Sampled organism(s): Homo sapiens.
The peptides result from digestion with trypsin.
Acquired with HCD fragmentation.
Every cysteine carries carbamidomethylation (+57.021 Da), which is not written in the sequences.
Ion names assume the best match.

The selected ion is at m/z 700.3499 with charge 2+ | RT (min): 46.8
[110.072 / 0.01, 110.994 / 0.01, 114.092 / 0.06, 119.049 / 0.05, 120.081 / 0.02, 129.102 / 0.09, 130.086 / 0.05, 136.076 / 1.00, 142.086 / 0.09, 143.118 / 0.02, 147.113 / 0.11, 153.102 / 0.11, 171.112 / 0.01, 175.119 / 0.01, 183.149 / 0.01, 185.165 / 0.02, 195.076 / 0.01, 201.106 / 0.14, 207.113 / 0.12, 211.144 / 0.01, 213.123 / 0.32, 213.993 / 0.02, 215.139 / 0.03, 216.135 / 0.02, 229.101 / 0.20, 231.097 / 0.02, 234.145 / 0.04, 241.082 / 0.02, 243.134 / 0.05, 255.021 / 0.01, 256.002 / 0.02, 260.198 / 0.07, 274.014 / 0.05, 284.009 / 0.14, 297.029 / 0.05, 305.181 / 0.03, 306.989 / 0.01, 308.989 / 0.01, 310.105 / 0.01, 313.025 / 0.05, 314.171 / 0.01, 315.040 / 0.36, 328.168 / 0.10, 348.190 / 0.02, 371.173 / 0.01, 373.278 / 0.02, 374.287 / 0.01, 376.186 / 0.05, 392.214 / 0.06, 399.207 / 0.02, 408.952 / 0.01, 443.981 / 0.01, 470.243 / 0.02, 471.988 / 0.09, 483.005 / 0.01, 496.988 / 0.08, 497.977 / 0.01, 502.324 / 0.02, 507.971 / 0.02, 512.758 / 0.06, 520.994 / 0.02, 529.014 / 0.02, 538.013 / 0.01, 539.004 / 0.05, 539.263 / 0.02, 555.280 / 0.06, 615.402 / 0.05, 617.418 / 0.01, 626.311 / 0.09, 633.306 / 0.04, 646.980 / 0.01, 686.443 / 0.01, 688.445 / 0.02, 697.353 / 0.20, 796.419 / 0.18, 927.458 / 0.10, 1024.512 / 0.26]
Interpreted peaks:
114.092	a1
129.102	y1-H2O
130.086	y1-NH3
136.076	immonium Y
142.086	b1
143.118	int. VA-CO
147.113	y1
171.112	int. VA
201.106	int. PM-CO
213.123	b2
216.135	y2-H2O
229.101	int. PM
234.145	y2
305.181	y3
328.168	int. PMV
348.190	a3
376.186	b3
392.214	y4
399.207	int. PMVA
470.243	int. PMVAA
512.758	y10 2+
555.280	y5
626.311	y6
633.306	int. PMVAAY
697.353	y7
796.419	y8
927.458	y9
1024.512	y10
ID: (ac)-VAYPMVAAYSASK
Est. probability: 99%
Lower-ranked matches: none close
PTMs: acetylation on the N-terminus
Theoretical neutral mass: 1398.6853 Da
Protein match: 11-beta-hydroxysteroid dehydrogenase 1 (HSD11B1, P28845)
Residues: 175-187
Taxon: Homo sapiens
Measured neutral mass: 1398.685 Da